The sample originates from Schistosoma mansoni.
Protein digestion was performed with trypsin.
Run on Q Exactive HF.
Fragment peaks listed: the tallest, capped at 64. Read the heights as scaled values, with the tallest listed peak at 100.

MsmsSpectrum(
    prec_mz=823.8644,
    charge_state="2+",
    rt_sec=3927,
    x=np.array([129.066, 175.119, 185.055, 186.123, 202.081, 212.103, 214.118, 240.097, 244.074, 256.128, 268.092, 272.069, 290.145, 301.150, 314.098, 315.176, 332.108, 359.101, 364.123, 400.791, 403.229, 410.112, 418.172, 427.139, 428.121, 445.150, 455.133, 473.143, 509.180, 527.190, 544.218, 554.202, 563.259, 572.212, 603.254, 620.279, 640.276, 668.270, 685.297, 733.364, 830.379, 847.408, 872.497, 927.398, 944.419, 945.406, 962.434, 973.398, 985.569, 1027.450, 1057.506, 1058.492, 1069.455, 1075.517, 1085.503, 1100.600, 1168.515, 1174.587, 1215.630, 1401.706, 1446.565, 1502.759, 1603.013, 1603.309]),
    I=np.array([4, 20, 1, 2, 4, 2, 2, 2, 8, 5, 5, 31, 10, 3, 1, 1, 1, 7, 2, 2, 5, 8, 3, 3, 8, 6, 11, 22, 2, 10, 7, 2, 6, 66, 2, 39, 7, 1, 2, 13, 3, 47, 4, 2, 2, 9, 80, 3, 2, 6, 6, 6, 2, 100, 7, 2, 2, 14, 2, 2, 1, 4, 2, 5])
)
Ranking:
1) (-17.03)-QC(+57.02)SNVIDNLGC(+57.02)IDR (0.99)
Modifications: cyclisation to pyroglutamate on the N-terminus, carbamidomethylation on C2 and carbamidomethylation on C11; Chemical formula: C65H107N21O25S2; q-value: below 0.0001; Protein match: Protein sleepless (G4LZC5); Organism: Schistosoma mansoni; Stretches of unproven order: Q1-C2
Identified fragments: 175.12 y1; 186.12 int(NV-28); 202.08 int(SN); 214.12 int(NV); 244.07 a2; 272.07 b2; 290.15 y2; 301.15 int(SNV); 359.10 b3; 403.23 y3; 445.15 a4; 455.13 b4-18; 473.14 b4; 544.22 a5; 554.20 b5-18; 563.26 y4; 572.21 b5; 603.25 y5-17; 620.28 y5; 668.27 b6-17; 685.30 b6; 733.36 y6; 830.38 y7-17; 847.41 y7; 944.42 y8-18; 945.41 y8-17; 962.43 y8; 1027.45 b9; 1057.51 y9-18; 1058.49 y9-17; 1075.52 y9; 1174.59 y10
Apparently also in the isolation window: ETTVEVPNVTWDDIGGLENVKR (3+), giving 872.50 y8; 985.57 y9; 1100.60 y10; 1215.63 y11; 1401.71 y12; 1502.76 y13